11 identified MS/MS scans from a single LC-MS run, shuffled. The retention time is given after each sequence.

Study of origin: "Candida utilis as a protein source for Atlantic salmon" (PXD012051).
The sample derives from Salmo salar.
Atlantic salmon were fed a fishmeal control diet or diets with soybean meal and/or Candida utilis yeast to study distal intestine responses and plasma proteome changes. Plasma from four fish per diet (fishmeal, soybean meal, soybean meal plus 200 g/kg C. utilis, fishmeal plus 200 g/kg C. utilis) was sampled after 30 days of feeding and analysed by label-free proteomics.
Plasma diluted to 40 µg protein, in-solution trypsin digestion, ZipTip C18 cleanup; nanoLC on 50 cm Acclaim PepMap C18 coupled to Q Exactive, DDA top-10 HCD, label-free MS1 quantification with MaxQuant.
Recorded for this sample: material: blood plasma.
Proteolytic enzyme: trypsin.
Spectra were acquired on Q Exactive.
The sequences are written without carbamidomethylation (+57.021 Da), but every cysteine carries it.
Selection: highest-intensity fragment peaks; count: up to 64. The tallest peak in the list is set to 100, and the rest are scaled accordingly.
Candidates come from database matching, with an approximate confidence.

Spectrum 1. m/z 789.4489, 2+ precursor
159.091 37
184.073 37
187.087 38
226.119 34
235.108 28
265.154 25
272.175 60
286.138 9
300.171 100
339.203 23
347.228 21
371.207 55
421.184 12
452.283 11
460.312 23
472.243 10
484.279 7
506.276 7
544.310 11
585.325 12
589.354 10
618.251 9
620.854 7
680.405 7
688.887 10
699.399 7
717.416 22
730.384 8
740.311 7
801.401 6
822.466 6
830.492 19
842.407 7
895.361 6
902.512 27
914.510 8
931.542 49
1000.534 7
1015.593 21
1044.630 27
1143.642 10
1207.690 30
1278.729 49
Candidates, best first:
  LWAYLTIQELLSK: almost certain, 99%
Fragment ions:
300.171 b(2)
272.175 a(2)
371.207 b(3)
931.542 y(8)
1278.729 y(11)
159.091 immonium W
1207.690 y(10)
235.108 AY internal
1044.630 y(9)
460.312 y(4)
717.416 y(6)
347.228 y(3)
830.492 y(7)
421.184 WAY internal
589.354 y(5)
914.510 y(8)-NH3
730.384 b(6)-H2O
699.399 y(6)-H2O
484.279 IQEL internal
Eluted at 137.4 min

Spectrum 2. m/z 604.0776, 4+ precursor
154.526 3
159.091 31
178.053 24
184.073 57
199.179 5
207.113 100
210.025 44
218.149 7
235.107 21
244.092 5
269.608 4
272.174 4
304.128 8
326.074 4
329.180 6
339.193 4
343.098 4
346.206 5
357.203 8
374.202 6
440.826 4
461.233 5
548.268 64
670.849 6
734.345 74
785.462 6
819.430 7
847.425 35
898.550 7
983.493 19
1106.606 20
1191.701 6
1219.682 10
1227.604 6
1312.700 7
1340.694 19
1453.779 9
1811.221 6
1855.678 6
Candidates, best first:
  SFSSFSALRPFLIILWSDQAK: almost certain, 99%
Fragment ions:
207.113 a(2)
734.345 y(6)
548.268 y(5)
847.425 y(7)
159.091 immonium W
235.107 b(2)
1340.694 b(12)
983.493 b(9)
1453.779 b(13)
304.128 b(3)-H2O
218.149 y(2)
1312.700 a(12)
1227.604 b(11)
329.180 y(3)-NH3
670.849 b(12)++
346.206 y(3)
244.092 DQ internal
461.233 y(4)
Eluted at 145.0 min

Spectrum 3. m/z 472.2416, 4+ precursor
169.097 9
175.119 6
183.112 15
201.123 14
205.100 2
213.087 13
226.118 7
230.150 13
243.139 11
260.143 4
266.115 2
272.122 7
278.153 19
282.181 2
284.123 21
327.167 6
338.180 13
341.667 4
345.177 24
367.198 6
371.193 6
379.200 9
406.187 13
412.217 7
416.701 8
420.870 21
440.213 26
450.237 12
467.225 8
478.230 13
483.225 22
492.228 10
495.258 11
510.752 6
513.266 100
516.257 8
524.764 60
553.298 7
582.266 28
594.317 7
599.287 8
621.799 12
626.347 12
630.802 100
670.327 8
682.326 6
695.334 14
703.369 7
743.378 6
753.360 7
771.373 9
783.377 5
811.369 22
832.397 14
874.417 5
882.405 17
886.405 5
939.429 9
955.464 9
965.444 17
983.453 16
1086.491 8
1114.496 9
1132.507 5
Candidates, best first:
  TKDPAIPDNRQAEATMK: almost certain, 99%
Fragment ions:
513.266 b(5)
630.802 y(11)++
524.764 y(9)++
440.213 IPDN internal
345.177 b(3)
284.123 DPA internal
420.870 y(11)+++
278.153 y(2)
230.150 b(2)
213.087 DP internal
450.237 y(4)
621.799 y(11)-H2O++
626.347 b(6)
495.258 b(5)-H2O
379.200 y(3)
169.097 PA internal
272.122 AEA internal
412.217 KDPA internal
682.326 PDNRQA internal
327.167 b(3)-H2O
260.143 y(2)-H2O
282.181 PAI internal
Eluted at 30.9 min

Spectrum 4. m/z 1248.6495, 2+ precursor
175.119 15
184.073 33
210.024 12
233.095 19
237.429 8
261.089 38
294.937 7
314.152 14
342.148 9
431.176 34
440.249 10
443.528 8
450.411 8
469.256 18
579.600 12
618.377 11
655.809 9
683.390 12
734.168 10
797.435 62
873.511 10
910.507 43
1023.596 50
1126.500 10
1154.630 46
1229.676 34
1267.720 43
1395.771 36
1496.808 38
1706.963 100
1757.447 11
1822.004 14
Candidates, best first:
  EMVSDLDPLTQLMLINTIFFR: almost certain, 99%
Fragment ions:
1706.963 y(14)
797.435 y(6)
1023.596 y(8)
1154.630 y(9)
910.507 y(7)
1267.720 y(10)
261.089 b(2)
1496.808 y(12)
1395.771 y(11)
431.176 SDLD internal
233.095 a(2)
469.256 y(3)
175.119 y(1)
1822.004 y(15)
683.390 y(5)
440.249 PLTQ internal
342.148 b(3)-H2O
Eluted at 163.3 min

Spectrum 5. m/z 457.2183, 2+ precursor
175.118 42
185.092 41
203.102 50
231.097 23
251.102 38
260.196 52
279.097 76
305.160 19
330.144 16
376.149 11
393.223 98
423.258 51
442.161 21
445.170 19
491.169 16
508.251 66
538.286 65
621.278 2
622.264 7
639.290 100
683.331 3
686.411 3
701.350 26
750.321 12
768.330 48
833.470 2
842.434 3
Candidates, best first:
  (pyro)-QTYDYLK: almost certain, 99%
Fragment ions:
538.286 y(4)
260.196 y(2)
423.258 y(3)
185.092 a(2)
701.350 y(5)
442.161 YDY internal
491.169 b(4)
376.149 b(3)
683.331 y(5)-H2O
Eluted at 71.2 min

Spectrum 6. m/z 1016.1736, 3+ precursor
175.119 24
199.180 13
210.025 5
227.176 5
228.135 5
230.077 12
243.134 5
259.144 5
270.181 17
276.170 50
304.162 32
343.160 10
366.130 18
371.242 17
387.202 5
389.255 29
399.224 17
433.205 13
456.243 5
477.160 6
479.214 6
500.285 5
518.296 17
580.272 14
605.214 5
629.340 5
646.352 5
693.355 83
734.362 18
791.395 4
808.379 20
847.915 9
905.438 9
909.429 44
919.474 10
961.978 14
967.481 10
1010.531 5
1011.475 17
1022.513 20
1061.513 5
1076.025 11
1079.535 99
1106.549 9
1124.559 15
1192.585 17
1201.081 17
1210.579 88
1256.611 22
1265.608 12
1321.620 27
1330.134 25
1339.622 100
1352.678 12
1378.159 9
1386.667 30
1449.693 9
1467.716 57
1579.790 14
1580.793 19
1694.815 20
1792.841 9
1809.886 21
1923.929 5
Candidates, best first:
  FKLEQSYDLIDNLKEMGLTDLFEER: almost certain, 99%
Fragment ions:
1339.622 y(11)
1079.535 y(9)
1210.579 y(10)
693.355 y(5)
1467.716 y(12)
276.170 b(2)
909.429 y(7)
304.162 y(2)
389.255 b(3)
1321.620 y(11)-H2O
175.119 y(1)
1256.611 y(21)-NH3++
1809.886 y(15)
1022.513 y(8)
808.379 y(6)
1694.815 y(14)
1580.793 y(13)
734.362 y(12)++
366.130 SYD internal
1011.475 b(8)
371.242 b(3)-H2O
518.296 b(4)
1201.081 y(20)++
1124.559 b(9)
1579.790 b(13)
580.272 y(4)
961.978 y(16)++
433.205 y(3)
199.180 LI-CO internal
1352.678 b(11)
230.077 DN internal
1076.025 y(18)++
343.160 IDN internal
905.438 y(15)++
1792.841 y(15)-NH3
1449.693 b(12)-NH3
1106.549 b(9)-H2O
847.915 y(14)++
479.214 SYDL internal
1061.513 y(9)-H2O
228.135 NL internal
243.134 LE internal
646.352 b(5)
227.176 LI internal
456.243 LIDN internal
500.285 b(4)-H2O
259.144 b(2)-NH3
Eluted at 135.8 min

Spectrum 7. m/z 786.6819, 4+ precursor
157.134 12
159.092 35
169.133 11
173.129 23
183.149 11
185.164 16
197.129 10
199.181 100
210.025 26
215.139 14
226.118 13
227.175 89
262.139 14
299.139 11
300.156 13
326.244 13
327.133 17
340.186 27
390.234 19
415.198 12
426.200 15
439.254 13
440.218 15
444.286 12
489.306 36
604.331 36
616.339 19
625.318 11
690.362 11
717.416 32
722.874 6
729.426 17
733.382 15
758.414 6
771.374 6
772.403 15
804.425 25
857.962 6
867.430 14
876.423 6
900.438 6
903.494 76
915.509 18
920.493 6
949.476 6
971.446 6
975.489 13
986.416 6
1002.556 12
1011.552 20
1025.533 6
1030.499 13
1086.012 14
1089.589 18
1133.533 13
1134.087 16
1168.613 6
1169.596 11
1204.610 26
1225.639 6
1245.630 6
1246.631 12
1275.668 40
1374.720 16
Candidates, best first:
  LLVYYILHGEKTPELVADSVWIDVKDK: almost certain, 99%
Fragment ions:
199.181 a(2)
227.175 b(2)
903.494 y(7)
1275.668 y(11)
489.306 b(4)
604.331 y(5)
159.092 immonium W
717.416 y(6)
340.186 PEL internal
1204.610 y(10)
390.234 y(3)
1089.589 y(9)
327.133 YY internal
1374.720 y(12)
426.200 VYY internal
440.218 YYI internal
262.139 y(2)
326.244 b(3)
439.254 PELV internal
1002.556 y(8)
415.198 WID internal
625.318 PELVAD internal
299.139 YY-CO internal
758.414 y(26)++++
Eluted at 114.8 min

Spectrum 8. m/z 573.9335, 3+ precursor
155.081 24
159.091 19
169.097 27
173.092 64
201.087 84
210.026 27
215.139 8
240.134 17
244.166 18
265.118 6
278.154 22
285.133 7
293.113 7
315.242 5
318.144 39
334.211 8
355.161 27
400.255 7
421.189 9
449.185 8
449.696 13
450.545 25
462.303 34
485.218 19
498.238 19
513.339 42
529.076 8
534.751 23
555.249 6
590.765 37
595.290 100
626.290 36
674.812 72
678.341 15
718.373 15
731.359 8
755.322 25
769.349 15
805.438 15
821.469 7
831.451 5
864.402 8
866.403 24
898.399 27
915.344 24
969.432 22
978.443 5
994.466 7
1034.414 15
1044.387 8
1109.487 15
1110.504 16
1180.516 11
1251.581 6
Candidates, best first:
  KATVLYECCPGYMK: almost certain, 99%
Fragment ions:
595.290 y(5)
513.339 b(5)
318.144 PGY internal
755.322 y(6)
915.344 y(7)
278.154 y(2)
498.238 y(4)
805.438 b(7)
449.185 PGYM internal
1044.387 y(8)
400.255 b(4)
Eluted at 49.9 min

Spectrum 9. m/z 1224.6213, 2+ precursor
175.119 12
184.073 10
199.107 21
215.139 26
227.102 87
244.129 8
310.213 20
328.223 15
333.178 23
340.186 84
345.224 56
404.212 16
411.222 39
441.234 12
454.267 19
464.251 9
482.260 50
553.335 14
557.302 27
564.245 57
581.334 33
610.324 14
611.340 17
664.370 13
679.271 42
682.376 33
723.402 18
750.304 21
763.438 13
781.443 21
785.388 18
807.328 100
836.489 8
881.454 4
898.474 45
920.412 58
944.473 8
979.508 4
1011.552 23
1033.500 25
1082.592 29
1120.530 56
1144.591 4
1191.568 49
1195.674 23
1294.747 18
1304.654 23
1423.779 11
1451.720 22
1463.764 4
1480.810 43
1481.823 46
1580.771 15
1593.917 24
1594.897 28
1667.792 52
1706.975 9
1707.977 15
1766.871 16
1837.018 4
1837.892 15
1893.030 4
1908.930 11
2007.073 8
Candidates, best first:
  VTPEIAAVSEFLASLLGADCAGEK: almost certain, 99%
Fragment ions:
807.328 y(8)
227.102 PE internal
340.186 PEI internal
920.412 y(9)
564.245 y(5)
1120.530 y(11)
1667.792 y(16)
482.260 PEIAA internal
1191.568 y(12)
679.271 y(6)
411.222 PEIA internal
682.376 b(7)
1033.500 y(10)
1304.654 y(13)
333.178 y(3)
1451.720 y(14)
199.107 TP internal
781.443 b(8)
750.304 y(7)
611.340 b(6)
1766.871 y(17)
404.212 y(4)
1580.771 y(15)
1837.892 y(18)
664.370 b(7)-H2O
763.438 b(8)-H2O
441.234 TPEI internal
1908.930 y(19)
1144.591 b(11)
979.508 b(10)-H2O
Eluted at 161.5 min

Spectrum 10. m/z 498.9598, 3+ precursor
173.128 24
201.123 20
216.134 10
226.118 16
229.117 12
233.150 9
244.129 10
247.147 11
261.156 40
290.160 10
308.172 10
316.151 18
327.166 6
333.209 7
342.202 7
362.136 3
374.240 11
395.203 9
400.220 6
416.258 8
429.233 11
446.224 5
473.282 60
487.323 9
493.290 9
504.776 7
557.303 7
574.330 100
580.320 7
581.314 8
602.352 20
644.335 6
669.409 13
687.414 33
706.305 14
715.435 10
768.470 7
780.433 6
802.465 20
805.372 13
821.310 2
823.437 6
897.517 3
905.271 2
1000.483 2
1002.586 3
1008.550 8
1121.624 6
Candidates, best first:
  GKGIHSISIDLINK: almost certain, 99%
Fragment ions:
261.156 y(2)
802.465 y(7)
602.352 y(5)
316.151 SID internal
226.118 b(3)-NH3
429.233 ISID internal
374.240 y(3)
247.147 b(5)++
715.435 y(6)
308.172 GIH internal
244.129 y(2)-NH3
493.290 b(5)
487.323 y(4)
395.203 GIHS internal
1008.550 b(10)
580.320 b(6)
342.202 IDL internal
504.776 b(10)++
780.433 b(8)
1121.624 b(11)
1002.586 y(9)
Probably co-isolated: SKETMEVLTGQIR (3+, m/z 497.93): b(2) 216.134, y(3) 416.258, b(4) 446.224, y(4) 473.282, y(5) 574.330, y(6) 687.414, b(6) 706.305, b(7) 805.372
Eluted at 55.8 min

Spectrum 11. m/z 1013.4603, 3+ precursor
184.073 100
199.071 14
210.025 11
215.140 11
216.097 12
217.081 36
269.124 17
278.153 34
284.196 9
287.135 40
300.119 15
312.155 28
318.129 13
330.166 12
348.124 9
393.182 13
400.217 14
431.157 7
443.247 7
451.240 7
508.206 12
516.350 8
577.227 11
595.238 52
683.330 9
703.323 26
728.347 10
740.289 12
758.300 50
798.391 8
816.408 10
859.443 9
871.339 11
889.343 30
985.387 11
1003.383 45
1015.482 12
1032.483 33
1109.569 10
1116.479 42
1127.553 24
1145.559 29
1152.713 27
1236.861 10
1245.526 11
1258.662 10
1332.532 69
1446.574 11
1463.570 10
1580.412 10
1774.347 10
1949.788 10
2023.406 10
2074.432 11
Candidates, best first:
  ASQLSSELDTLITDTMSELNMYSDDMK: almost certain, 99%
Fragment ions:
1332.532 y(11)
595.238 y(5)
758.300 y(6)
1003.383 y(8)
1116.479 y(9)
287.135 b(3)
217.081 SE internal
278.153 y(2)
1032.483 b(10)
889.343 y(7)
1145.559 b(11)
312.155 SEL-H2O internal
703.323 b(7)
1127.553 b(11)-H2O
269.124 b(3)-H2O
300.119 TDT-H2O internal
199.071 SE-H2O internal
400.217 b(4)
393.182 y(3)
318.129 TDT internal
740.289 y(6)-H2O
216.097 SQ internal
330.166 SEL internal
508.206 y(4)
871.339 y(7)-H2O
577.227 y(5)-H2O
215.140 TL internal
985.387 y(8)-H2O
1446.574 y(12)-NH3
1245.526 y(10)
1463.570 y(12)
1258.662 b(12)
816.408 b(8)
348.124 DTM internal
798.391 b(8)-H2O
443.247 LDTL internal
Eluted at 161.2 min